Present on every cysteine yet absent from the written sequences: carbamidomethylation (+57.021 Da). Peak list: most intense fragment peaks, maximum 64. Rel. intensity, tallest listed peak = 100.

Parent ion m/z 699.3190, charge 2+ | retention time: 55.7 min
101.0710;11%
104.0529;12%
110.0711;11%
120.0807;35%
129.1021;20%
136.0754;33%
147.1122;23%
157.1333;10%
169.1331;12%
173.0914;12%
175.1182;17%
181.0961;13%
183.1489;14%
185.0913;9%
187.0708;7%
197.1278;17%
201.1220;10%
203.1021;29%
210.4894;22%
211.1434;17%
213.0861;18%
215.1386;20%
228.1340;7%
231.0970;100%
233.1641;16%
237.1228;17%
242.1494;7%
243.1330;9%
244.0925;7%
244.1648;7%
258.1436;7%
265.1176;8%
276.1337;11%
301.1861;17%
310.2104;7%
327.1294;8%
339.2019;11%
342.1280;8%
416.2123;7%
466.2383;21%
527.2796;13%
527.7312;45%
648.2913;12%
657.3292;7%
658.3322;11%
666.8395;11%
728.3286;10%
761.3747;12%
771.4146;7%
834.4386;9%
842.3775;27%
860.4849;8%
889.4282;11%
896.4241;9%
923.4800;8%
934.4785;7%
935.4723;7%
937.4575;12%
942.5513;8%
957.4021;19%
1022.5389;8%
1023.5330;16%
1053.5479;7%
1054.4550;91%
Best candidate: TELPDNFDFSGR
Estimated probability: 99%
Other candidates: -
Formula: C61H88N16O22 | Precursor mass error: -1.8 ppm | Explained intensity: 47% | Bonds covered: 7 of 11 | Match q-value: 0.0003
Peak identities:
175.12 y1
466.24 y4
728.33 y6
842.38 y7
957.40 y8
1054.46 y9
527.73 y9 2+
231.10 b2
213.09 b2-H2O
203.10 a2
183.15 internal LP-CO
211.14 internal LP
215.14 internal EL-CO
243.13 internal EL
327.13 internal PDN
120.08 immonium F

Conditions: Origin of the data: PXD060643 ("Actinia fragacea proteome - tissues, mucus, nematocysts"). The sample derives from Actinia fragacea. The peptides come from proteins digested with trypsin. What were the spectra measured on? Q Exactive HF.